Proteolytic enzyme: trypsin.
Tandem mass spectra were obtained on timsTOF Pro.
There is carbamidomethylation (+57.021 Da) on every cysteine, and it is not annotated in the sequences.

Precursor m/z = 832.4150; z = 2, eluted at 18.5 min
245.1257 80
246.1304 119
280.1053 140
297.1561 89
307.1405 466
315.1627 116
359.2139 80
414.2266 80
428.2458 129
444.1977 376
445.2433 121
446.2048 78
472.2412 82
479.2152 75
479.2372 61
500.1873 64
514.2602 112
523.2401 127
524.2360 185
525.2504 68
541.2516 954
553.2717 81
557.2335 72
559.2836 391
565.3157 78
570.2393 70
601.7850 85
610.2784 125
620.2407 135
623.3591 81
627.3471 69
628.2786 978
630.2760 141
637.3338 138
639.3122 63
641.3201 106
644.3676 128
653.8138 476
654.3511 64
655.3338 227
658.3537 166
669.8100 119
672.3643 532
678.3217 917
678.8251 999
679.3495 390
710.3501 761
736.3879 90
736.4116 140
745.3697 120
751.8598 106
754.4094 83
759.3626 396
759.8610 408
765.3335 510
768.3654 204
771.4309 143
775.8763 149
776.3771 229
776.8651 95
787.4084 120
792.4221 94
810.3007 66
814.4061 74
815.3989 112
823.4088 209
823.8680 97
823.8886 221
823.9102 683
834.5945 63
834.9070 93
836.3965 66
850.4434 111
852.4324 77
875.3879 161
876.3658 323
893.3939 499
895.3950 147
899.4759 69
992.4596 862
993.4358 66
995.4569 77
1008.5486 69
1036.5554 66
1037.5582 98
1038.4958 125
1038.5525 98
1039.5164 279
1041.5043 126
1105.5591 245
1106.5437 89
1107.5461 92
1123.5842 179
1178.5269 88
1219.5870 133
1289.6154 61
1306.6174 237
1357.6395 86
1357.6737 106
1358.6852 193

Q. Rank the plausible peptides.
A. LMISNIVQHSPHCK 99%

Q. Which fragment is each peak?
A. 245.1257 (b2), 307.1405 (y2), 315.1627 (int. ISN), 428.2458 (int. ISNI), 444.1977 (y3), 445.2433 (b4), 446.2048 (int. MISN), 523.2401 (y4-H2O), 541.2516 (y4), 553.2717 (y9++), 559.2836 (b5), 601.7850 (y10-NH3++), 610.2784 (y5-H2O), 628.2786 (y5), 653.8138 (y11++), 654.3511 (b6-H2O), 655.3338 (b6-NH3), 672.3643 (b6), 679.3495 (b12++), 710.3501 (y12++), 754.4094 (b7-NH3), 759.3626 (b13++), 759.8610 (b13++ isotope), 765.3335 (y6), 771.4309 (b7), 775.8763 (y13++), 776.3771 (y13++ isotope), 823.4088 (precursor-H2O++), 823.9102 (precursor-NH3++), 875.3879 (y7-H2O), 876.3658 (y7-NH3), 893.3939 (y7), 992.4596 (y8), 1008.5486 (a9), 1036.5554 (b9), 1105.5591 (y9), 1106.5437 (b10-NH3), 1107.5461 (b10-NH3 isotope), 1123.5842 (b10), 1219.5870 (y10), 1306.6174 (y11), 1357.6737 (b12)

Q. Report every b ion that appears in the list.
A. b2, b4, b5, b6, b7, b9, b10, b12 and b13.